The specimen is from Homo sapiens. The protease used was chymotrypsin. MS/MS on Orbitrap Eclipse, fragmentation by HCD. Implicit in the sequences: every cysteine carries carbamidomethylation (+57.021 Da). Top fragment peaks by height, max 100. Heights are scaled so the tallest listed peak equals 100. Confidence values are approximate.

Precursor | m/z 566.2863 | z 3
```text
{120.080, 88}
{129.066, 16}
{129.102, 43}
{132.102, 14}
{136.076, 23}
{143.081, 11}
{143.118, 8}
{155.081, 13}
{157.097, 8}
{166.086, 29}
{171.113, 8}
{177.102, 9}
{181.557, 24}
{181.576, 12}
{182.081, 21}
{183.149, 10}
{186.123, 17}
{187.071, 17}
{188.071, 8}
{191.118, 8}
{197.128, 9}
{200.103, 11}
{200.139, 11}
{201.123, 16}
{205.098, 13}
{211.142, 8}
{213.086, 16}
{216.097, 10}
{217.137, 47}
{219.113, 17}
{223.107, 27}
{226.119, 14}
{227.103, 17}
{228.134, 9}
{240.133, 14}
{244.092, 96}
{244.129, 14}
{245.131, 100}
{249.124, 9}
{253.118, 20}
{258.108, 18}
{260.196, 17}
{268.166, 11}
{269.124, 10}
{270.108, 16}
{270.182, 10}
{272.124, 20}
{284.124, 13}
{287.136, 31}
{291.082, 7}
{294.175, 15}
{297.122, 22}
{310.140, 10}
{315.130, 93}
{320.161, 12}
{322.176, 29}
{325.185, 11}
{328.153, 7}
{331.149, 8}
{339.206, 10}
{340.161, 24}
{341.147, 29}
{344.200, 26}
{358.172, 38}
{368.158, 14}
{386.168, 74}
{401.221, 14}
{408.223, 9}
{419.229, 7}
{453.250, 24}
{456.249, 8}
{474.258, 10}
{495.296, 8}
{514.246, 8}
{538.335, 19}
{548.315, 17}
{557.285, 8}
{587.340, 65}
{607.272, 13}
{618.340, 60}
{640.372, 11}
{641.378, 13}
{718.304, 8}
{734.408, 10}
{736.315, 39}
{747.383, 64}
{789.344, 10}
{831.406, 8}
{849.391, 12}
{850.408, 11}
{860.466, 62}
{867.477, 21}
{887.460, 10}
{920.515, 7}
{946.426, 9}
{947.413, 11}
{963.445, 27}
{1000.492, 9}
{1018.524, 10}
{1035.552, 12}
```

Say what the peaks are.
y1+ (132.10), y2+ (260.20), y5+ (587.34), y5++ (294.18), y6+ (734.41), b5+ (607.27), b6+ (736.32), b7+ (849.39), b8+ (963.45), b6-H2O+ (718.30), b8-NH3+ (946.43), imm(F) (120.08)

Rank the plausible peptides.
1) KFDTDELNFPTEKL	0.95

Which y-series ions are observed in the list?
y1, y2, y5 and y6.

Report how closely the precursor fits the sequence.
The calculated m/z comes out at 566.2858, for an error of +0.9 ppm.